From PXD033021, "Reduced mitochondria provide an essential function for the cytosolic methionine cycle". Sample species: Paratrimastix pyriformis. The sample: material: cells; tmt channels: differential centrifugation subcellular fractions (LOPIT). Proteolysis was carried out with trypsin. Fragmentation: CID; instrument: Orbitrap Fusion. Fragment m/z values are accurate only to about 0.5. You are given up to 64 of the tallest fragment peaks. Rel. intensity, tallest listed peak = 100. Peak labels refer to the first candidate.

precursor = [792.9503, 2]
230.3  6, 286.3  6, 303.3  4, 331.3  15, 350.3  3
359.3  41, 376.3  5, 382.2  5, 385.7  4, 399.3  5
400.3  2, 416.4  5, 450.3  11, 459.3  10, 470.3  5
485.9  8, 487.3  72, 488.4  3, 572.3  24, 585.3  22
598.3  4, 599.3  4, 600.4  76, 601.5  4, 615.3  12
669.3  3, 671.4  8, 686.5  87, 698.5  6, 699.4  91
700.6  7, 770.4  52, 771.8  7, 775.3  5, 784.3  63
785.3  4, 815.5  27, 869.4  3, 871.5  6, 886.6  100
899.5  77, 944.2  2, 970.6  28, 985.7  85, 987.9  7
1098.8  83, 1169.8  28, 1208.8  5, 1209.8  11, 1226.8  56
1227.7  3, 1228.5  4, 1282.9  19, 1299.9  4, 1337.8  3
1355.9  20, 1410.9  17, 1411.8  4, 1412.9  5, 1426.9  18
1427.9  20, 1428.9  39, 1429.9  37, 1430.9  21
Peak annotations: 286.3 (y2-NH3); 303.3 (y2); 331.3 (a1); 359.3 (b1); 416.4 (y3); 459.3 (a2); 487.3 (y4 or b2); 572.3 (a3); 598.3 (y5-NH3); 600.4 (b3); 601.5 (b3 isotope); 615.3 (y5); 671.4 (a4); 686.5 (y6); 699.4 (b4); 770.4 (b5); 784.3 (precursor-H2O++); 815.5 (y7); 869.4 (y8-NH3); 871.5 (a6); 886.6 (y8); 899.5 (b6); 970.6 (b7); 985.7 (y9); 1098.8 (y10); 1169.8 (b9); 1208.8 (y11-H2O); 1209.8 (y11-NH3); 1226.8 (y11); 1227.7 (y11 isotope); 1282.9 (b10); 1410.9 (b11); 1411.8 (b11 isotope)
Top candidate: [+229.1629]-EQLVAEAQALQR, 99%
Mods: a TMT 6/10/11-plex tag on the N-terminus; Share of listed intensity explained: 79%; Bond coverage: 10 of 11; Neutral mass: 1583.886 Da; Order not fixed by the main ion series: Q8-A9